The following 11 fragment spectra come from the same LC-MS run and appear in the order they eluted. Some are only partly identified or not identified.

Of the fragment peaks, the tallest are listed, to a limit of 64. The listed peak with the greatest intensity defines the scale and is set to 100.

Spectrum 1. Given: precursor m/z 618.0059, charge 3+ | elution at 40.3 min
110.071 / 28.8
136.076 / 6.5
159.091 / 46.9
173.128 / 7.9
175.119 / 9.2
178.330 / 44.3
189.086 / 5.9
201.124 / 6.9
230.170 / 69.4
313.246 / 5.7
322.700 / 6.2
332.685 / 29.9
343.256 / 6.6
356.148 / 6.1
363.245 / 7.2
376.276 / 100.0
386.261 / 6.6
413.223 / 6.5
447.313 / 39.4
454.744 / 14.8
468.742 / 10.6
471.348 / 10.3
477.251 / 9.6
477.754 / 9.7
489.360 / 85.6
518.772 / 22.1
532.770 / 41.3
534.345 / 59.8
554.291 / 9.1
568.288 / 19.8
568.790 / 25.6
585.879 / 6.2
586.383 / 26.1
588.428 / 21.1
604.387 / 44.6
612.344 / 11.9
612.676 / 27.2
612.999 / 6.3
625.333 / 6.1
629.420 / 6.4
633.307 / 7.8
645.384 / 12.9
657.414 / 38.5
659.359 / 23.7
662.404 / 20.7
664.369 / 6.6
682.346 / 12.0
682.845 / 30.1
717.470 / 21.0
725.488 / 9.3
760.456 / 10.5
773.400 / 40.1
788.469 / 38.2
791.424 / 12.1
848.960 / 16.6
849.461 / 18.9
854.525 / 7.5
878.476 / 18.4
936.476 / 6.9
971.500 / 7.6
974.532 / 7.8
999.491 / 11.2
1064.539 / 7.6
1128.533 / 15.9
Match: K(tmt)LGEMWSEQSAK(tmt) [90%]; or (tmt)-KLGEMWSEQSAK(tmt) [5%]
The peaks do not settle the modification site.
Elemental formula: C76[13C]8H136N18[15N]2O24S | Monoisotopic mass: 1850.9966 Da | Protein's organism: Homo sapiens
Fragment ions, assuming the first:
159.09  W immonium
230.17  tag ion
322.70  y4-H2O^2
376.28  y1
447.31  y2
471.35  b2
534.35  y3
629.42  a4
657.41  b4
662.40  y4
878.48  y6
974.53  b6

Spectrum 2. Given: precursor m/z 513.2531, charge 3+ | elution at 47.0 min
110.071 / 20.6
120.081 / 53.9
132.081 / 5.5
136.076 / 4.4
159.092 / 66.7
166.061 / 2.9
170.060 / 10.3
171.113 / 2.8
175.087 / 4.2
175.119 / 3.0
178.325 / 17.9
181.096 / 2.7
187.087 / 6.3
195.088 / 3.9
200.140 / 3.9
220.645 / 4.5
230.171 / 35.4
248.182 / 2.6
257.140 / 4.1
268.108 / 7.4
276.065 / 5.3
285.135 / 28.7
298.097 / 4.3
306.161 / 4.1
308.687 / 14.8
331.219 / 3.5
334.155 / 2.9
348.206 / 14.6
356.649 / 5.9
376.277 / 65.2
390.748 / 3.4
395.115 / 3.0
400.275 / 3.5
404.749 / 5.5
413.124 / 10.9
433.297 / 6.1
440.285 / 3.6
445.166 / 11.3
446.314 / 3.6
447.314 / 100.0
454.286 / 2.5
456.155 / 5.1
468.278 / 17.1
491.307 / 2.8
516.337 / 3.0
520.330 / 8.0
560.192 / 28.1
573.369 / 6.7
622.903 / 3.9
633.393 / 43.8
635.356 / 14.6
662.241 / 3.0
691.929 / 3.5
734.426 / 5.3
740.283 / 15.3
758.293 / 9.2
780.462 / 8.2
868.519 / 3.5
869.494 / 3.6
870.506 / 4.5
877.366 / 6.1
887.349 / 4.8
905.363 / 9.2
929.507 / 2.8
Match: FHC(cam)DPTFWAK(tmt) [99%]
Elemental formula: C70[13C]4H101N16[15N]O17S | Monoisotopic mass: 1536.7387 Da | Protein's organism: Homo sapiens
Fragment ions:
110.07  H immonium
120.08  F immonium
159.09  W immonium
230.17  tag ion
257.14  a2
276.07  int(C(cam)D)
285.14  b2
298.10  int(HC(cam))
306.16  int(FW-CO)
308.69  y3-NH3^2
334.16  int(FW)
376.28  y1
413.12  int(HC(cam)D)
445.17  b3
447.31  y2
560.19  b4
633.39  y3
740.28  b6-H2O
758.29  b6
780.46  y4
877.37  a7
887.35  b7-H2O
905.36  b7

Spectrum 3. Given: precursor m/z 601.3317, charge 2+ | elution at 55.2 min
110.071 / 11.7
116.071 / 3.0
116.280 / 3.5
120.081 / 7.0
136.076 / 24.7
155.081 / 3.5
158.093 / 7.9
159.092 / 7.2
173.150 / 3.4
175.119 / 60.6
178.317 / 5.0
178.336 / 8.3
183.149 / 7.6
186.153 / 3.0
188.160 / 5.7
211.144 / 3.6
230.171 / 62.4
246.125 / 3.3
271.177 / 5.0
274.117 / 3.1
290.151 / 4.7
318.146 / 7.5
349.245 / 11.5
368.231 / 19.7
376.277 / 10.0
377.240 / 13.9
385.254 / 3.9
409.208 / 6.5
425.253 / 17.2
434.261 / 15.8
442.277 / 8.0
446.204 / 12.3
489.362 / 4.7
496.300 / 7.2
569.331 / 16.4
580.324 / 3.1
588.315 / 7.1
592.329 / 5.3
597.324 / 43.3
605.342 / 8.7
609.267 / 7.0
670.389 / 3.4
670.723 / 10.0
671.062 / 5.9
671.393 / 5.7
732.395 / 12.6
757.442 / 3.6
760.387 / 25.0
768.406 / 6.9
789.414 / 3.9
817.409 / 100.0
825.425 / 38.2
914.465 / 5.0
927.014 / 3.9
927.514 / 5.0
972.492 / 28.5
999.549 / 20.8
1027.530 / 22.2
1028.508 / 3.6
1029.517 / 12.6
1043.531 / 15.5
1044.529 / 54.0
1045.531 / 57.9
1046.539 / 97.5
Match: (tmt)-FGYYGPLR [99%]
Elemental formula: C56[13C]4H85N12[15N]O13 | Monoisotopic mass: 1200.6494 Da | Protein's organism: Homo sapiens
Fragment ions:
120.08  F immonium
136.08  Y immonium
155.08  int(GP)
158.09  y1-NH3
175.12  y1
183.15  int(PL-CO)
211.14  int(PL)
230.17  tag ion
271.18  y2-NH3
318.15  int(YGP)
349.25  a1
368.23  y3-NH3
377.24  b1
385.25  y3
425.25  y4-NH3
434.26  b2
442.28  y4
569.33  a3
588.32  y5-NH3
592.33  precursor-H2O^2
597.32  b3
605.34  y5
732.40  a4
760.39  b4
768.41  y6
789.41  a5
817.41  b5
825.43  y7
914.47  b6

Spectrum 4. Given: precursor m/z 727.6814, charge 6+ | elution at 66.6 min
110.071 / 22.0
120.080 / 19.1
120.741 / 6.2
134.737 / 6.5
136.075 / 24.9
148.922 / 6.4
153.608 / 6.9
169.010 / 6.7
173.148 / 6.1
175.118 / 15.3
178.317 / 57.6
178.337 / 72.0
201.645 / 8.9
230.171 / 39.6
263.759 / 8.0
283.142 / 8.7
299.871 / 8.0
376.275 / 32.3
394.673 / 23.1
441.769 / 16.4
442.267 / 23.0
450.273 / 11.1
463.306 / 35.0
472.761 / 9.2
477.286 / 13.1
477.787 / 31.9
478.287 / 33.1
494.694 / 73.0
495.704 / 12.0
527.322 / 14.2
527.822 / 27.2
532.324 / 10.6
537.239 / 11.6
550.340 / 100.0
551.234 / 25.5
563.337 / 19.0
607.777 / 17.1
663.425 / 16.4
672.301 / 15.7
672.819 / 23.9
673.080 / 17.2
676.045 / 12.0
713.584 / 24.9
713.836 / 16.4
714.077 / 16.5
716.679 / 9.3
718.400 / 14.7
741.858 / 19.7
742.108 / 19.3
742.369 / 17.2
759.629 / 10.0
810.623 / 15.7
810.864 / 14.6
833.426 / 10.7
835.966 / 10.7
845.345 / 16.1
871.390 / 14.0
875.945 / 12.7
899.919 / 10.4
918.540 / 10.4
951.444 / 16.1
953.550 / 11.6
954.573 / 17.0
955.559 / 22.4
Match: (tmt)-EC(cam)C(cam)HGDLLEC(cam)ADDRADLAK(tmt)YIC(cam)DNQDTISSK(tmt) isolated at M+1 [85%]
Elemental formula: C171[13C]12H294N47[15N]3O64S4 | Monoisotopic mass: 4359.0484 Da | Protein's organism: Bos taurus
Fragment ions:
110.07  H immonium
136.08  Y immonium
230.17  tag ion
376.28  y1
463.31  y2
494.69  b6^2
532.32  y3-H2O
550.34  y3
551.23  b7^2
607.78  b8^2
663.43  y4
672.30  b9^2
845.35  b12^2

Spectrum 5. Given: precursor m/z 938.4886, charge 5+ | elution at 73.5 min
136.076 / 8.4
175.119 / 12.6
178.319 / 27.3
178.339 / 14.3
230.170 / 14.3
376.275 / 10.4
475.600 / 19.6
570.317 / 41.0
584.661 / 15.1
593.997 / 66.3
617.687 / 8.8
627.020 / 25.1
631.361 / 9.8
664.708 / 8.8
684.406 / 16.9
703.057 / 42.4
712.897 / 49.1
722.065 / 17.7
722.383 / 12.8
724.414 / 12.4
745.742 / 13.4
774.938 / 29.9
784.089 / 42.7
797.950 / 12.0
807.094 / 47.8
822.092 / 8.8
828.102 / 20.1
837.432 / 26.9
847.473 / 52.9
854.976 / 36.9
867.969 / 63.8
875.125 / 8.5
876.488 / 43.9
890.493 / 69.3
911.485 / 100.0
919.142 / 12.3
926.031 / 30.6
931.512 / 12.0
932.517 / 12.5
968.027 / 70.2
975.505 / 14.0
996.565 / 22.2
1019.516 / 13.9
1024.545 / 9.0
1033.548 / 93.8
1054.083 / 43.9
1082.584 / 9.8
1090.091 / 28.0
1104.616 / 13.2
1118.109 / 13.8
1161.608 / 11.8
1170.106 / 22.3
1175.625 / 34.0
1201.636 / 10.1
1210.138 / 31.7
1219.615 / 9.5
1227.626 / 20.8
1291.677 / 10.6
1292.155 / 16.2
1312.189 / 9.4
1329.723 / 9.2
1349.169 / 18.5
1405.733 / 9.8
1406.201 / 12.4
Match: K(tmt)PRPTRAEGSDVANAVLDGADC(cam)IMLSGETAK(tmt)GDYPLEAVR [99%]
Elemental formula: C194[13C]8H333N55[15N]2O66S2 | Monoisotopic mass: 4687.4104 Da | Protein's organism: Homo sapiens
Fragment ions:
136.08  Y immonium
175.12  y1
230.17  tag ion
475.60  b11^3
570.32  b14^3
594.00  b15^3
627.02  b16^3
664.71  b17^3
684.41  y6
703.06  b18^3
712.90  b11^2
722.07  b19^3
724.41  y11^2
745.74  b20^3
774.94  y12^2
784.09  b21^3
797.95  b13^2
837.43  b22^3
847.47  y7
854.98  b14^2
867.97  y14^2
875.13  b23^3
890.49  b15^2
911.49  y15^2
931.51  b16-NH3^2
968.03  y16^2
996.57  b17^2
1019.52  y9
1024.55  y17-H2O^2
1033.55  y17^2
1054.08  b18^2
1082.58  b19^2
1090.09  y18^2
1118.11  b20^2
1170.11  y19^2
1175.63  b21^2
1227.63  y20^2
1312.19  b23^2
1349.17  y23^2
1405.73  b36^3

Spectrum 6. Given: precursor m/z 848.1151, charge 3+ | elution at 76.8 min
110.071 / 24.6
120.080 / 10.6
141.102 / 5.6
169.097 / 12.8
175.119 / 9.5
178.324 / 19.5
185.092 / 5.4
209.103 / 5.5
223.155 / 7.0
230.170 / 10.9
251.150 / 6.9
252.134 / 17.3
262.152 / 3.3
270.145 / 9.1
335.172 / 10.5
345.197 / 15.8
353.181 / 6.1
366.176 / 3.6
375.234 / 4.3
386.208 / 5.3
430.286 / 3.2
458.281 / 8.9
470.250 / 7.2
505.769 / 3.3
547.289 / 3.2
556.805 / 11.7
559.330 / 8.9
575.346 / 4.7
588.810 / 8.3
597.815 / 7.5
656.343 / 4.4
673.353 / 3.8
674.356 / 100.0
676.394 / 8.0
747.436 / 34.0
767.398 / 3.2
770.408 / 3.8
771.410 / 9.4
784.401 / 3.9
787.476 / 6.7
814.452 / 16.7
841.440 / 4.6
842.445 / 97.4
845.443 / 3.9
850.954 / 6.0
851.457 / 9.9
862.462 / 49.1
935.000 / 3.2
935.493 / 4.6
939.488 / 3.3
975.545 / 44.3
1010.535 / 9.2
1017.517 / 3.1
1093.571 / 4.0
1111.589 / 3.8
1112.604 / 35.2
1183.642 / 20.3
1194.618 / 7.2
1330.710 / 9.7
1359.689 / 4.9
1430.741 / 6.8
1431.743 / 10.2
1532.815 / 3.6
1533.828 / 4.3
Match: (tmt)-DLTDPAPATTFAHLDATTVLSR [99%]
Elemental formula: C109[13C]4H181N28[15N]O37 | Monoisotopic mass: 2541.3278 Da | Protein's organism: Homo sapiens
Fragment ions:
110.07  H immonium
120.08  F immonium
141.10  int(PA-CO)
169.10  int(PA)
175.12  y1
209.10  int(AH)
223.16  int(HL-CO)
230.17  tag ion
251.15  int(HL)
252.13  int(PAT-H2O)
262.15  y2
270.15  int(PAT)
345.20  b1
366.18  int(HLD)
375.23  y3
430.29  a2
458.28  b2
556.81  y10^2
559.33  b3
575.35  y5
656.34  b4-H2O
674.36  b4
676.39  y6
747.44  y7
771.41  b5
784.40  b13^2
814.45  a6
842.45  b6
845.44  y8-NH3
850.95  y16^2
851.46  y16^2+i
862.46  y8
935.00  y18^2
939.49  b7
975.55  y9
1010.54  b8
1093.57  b9-H2O
1111.59  b9
1112.60  y10
1183.64  y11
1194.62  b10-H2O
1330.71  y12
1359.69  b11
1430.74  b12
1431.74  y13
1532.82  y14
1533.83  y14+i

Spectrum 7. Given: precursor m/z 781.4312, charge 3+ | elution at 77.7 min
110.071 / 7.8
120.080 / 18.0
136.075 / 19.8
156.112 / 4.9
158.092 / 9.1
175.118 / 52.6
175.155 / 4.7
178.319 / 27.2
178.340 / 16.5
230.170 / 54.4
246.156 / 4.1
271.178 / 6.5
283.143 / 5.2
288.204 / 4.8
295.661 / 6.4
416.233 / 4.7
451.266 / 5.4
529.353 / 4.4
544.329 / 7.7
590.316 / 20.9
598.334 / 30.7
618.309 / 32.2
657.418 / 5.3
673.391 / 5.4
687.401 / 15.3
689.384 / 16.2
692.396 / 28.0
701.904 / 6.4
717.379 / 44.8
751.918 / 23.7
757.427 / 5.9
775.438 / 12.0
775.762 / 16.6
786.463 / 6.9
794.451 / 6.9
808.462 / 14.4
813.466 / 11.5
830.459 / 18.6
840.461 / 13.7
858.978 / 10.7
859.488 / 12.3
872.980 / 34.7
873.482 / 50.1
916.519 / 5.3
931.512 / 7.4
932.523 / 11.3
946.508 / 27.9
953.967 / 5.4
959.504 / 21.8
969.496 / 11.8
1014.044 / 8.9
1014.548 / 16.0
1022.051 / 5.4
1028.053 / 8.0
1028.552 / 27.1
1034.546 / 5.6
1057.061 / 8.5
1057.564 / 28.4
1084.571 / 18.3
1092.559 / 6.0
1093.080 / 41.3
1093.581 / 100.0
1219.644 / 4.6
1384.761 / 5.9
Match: (tmt)-AD(-h2o)GYVLEGK(tmt)ELEFYLR [50%]
Fragment ions:
120.08  F immonium
136.08  Y immonium
158.09  y1-NH3
175.12  y1
230.17  tag ion
271.18  y2-NH3
288.20  y2
451.27  y3
544.33  int(EGK(tmt))
590.32  a4
598.33  y4
618.31  b4
657.42  int(LEGK(tmt))
687.40  b9^2
689.38  a5
692.40  y9^2
717.38  b5
751.92  b10^2
775.44  precursor-H2O^3
775.76  precursor-NH3^3
808.46  b11^2
813.47  y11^2
830.46  b6
840.46  y6
872.98  b12^2
873.48  b12^2+i
931.51  a7
946.51  b13^2
959.50  b7
969.50  y7
1028.05  b14^2
1084.57  b15^2

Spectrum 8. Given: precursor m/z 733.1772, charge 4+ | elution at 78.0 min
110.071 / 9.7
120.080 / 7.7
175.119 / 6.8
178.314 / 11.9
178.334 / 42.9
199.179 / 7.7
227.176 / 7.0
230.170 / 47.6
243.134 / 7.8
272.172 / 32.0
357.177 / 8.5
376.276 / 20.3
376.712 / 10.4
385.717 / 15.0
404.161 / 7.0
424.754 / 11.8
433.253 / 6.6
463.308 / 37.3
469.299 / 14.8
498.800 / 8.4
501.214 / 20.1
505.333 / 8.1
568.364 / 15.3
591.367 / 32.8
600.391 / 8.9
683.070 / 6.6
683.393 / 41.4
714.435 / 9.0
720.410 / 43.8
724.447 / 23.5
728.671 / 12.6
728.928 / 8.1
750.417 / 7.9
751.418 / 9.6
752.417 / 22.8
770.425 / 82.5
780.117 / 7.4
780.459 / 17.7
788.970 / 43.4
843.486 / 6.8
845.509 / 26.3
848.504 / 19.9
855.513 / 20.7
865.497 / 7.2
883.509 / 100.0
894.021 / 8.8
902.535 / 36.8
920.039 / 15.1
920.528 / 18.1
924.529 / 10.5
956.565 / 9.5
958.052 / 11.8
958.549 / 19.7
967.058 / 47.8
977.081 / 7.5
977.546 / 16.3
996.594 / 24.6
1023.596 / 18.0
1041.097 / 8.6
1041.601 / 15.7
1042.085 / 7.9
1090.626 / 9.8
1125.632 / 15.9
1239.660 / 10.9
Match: no confident match

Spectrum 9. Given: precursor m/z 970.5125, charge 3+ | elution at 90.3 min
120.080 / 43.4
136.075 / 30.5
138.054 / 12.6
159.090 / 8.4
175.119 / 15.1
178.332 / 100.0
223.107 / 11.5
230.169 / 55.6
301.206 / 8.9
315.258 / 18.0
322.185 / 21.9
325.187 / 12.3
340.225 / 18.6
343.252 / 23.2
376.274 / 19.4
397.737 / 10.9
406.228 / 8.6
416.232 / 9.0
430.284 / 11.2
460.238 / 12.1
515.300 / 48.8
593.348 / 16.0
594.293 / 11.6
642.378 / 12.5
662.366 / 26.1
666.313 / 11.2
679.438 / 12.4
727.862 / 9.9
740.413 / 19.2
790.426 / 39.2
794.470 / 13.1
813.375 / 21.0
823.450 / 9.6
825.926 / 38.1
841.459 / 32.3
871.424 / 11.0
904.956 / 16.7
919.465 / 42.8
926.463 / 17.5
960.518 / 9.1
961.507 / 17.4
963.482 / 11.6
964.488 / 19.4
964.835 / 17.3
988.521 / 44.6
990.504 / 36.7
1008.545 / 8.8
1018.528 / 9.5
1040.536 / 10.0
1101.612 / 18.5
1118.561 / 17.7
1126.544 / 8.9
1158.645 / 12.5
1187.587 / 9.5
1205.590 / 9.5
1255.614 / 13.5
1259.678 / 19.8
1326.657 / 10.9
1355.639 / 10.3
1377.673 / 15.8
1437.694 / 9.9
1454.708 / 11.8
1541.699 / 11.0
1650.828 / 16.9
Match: (tmt)-ISYFTFIGTPVQATNMN(deam)DFK(tmt)R [98%]
Elemental formula: C128[13C]8H207N29[15N]2O37S | Monoisotopic mass: 2908.5199 Da | Protein's organism: Homo sapiens
Fragment ions:
120.08  F immonium
136.08  Y immonium
175.12  y1
230.17  tag ion
315.26  a1
325.19  int(PVQ)
340.23  y3^2
343.25  b1
397.74  y4^2
430.28  b2
593.35  b3
679.44  y3
727.86  y10^2
740.41  b4
794.47  y4
823.45  b5-H2O
825.93  y12^2
841.46  b5
904.96  y14^2
961.51  y15^2
964.49  precursor-H2O^3
964.84  precursor-NH3^3
988.52  b6
1040.54  y6
1101.61  b7
1158.65  b8
1255.61  y8
1259.68  b9
1326.66  y9
1437.69  y10-NH3
1454.71  y10
1650.83  y12

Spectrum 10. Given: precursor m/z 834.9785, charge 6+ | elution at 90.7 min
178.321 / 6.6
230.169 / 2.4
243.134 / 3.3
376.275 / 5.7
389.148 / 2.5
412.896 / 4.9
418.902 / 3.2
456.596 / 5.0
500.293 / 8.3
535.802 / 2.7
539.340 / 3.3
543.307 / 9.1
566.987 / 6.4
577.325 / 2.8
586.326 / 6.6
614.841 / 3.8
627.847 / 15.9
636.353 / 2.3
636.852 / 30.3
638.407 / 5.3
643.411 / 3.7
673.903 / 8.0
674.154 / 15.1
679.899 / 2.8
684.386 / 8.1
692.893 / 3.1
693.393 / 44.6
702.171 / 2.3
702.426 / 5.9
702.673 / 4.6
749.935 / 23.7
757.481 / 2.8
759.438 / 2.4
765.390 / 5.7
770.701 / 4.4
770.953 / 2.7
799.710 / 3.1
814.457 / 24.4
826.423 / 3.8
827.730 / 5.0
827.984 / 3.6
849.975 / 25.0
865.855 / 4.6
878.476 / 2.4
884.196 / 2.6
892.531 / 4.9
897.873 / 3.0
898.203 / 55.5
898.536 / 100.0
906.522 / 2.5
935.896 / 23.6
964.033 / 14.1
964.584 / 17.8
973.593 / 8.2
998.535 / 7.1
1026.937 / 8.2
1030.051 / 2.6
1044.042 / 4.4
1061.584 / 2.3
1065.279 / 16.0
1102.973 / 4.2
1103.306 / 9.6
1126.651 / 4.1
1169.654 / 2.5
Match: (tmt)-K(tmt)D(-h2o)GNASGTTLLEALDC(cam)ILPPTRPTDK(tmt)PLRLPLQDVYK(tmt) [20%]; or (tmt)-K(tmt)DGNAS(-h2o)GTTLLEALDC(cam)ILPPTRPTDK(tmt)PLRLPLQDVYK(tmt) [10%]
The peaks do not settle the modification site.
Fragment ions, assuming the first:
230.17  tag ion
243.13  int(LE)
376.28  y1
389.15  int(LDC(cam))
535.80  b7^2
539.34  y2
577.33  b8-H2O^2
586.33  b8^2
627.85  b9-H2O^2
636.85  b9^2
638.41  y3
643.41  y12^3
684.39  b10-H2O^2
693.39  b10^2
749.94  b11^2
814.46  b12^2
849.98  b13^2
865.86  y18^3
898.20  y19^3
898.54  y19^3+i
906.52  b14^2
935.90  y20^3
964.03  b15^2
973.59  y21^3
1026.94  y22^3
1044.04  b16^2
1065.28  y23^3
1102.97  y24^3
1103.31  y24^3+i
1126.65  y25^3
1169.65  y26^3

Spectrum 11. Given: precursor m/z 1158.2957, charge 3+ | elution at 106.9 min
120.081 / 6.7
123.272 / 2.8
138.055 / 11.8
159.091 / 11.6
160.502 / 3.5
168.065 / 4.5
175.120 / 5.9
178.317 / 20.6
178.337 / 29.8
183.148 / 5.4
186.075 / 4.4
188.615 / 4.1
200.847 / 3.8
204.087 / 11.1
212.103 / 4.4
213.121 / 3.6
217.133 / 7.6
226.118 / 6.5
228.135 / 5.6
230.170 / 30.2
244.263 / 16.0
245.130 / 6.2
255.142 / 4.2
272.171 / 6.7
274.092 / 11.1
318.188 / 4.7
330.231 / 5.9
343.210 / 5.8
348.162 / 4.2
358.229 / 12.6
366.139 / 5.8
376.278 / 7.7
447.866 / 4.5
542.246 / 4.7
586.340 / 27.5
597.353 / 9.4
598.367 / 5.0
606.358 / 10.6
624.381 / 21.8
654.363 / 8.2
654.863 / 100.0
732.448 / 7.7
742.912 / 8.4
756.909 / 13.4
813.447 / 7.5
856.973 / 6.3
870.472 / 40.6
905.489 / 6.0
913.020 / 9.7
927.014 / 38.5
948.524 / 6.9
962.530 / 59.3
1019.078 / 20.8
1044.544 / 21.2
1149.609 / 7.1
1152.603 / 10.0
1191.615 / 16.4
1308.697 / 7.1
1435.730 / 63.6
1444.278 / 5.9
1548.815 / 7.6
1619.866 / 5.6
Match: (tmt)-QLDSYK(tmt)N(deam)GFLNLALPFFGFSEPLAAPR isolated at M+1 [90%]
Elemental formula: C159[13C]8H249N35[15N]2O43 | Monoisotopic mass: 3470.8644 Da | Protein's organism: Homo sapiens
Fragment ions:
120.08  F immonium
175.12  y1
217.13  int(PF-CO)
228.14  int(LN)
230.17  tag ion
245.13  int(PF)
255.14  y2-NH3
272.17  y2
330.23  a1
343.21  y3
358.23  b1
586.34  b3
597.35  b6^2
624.38  y6
654.86  b7^2
756.91  b9^2
813.45  b10^2
870.47  b11^2
927.01  b12^2
962.53  b13^2
1019.08  b14^2
1044.54  y10
1191.62  y11
1435.73  y13
1548.82  y14
1619.87  y15

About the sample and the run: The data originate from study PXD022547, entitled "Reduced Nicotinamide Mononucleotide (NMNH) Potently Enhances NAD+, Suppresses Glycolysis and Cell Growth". Source organism: Homo sapiens. Recorded for this sample: material: cultured cells. Proteins were cut into peptides with trypsin. The instrument in this experiment was Orbitrap Fusion Lumos; ions were fragmented by HCD.